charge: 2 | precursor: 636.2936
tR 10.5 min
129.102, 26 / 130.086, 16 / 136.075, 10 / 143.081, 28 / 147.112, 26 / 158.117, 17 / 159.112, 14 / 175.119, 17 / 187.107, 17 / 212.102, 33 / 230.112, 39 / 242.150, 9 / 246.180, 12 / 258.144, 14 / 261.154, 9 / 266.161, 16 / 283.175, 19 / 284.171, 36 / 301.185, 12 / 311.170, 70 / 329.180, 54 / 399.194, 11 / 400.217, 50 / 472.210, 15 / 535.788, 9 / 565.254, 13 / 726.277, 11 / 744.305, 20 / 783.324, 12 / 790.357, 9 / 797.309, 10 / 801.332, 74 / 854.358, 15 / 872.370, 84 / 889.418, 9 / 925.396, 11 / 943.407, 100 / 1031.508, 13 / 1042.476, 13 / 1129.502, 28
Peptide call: [Carbamyl]-VSVAAGSEEDHK (prob. 0.99)
Elemental formula: C51H82N16O22; Monoisotopic mass: 1270.5790 Da; Mass error: -5.0 ppm; Cleavages seen: 9 of 11; Taxon: Homo sapiens; Neutral mass: 1270.573 Da; Residues the ladder does not order: S7-E9
Marked peaks:
129.102	y1-H2O+
130.086	y1-NH3+
143.081	b1+
147.112	y1+
159.112	int(SV-CO)
187.107	int(SV)
212.102	b2-H2O+
230.112	b2+
242.150	int(VAA)
258.144	int(SVA)
266.161	y2-H2O+
284.171	y2+
301.185	a3+
311.170	b3-H2O+
329.180	b3+
399.194	y3+
400.217	b4+
472.210	y9++
565.254	y11++
744.305	y6+
783.324	y7-H2O+
801.332	y7+
854.358	y8-H2O+
872.370	y8+
925.396	y9-H2O+
943.407	y9+
1042.476	y10+
1129.502	y11+

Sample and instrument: Material from Homo sapiens was analysed. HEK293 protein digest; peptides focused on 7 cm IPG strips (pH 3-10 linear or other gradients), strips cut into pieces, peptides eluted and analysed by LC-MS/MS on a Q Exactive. Experimental condition: run type: fraction series; strain: HEK293; material: cells; dose: 1 mg peptide; fraction: 01. Digestion enzyme: trypsin. Fragmentation was carried out by HCD.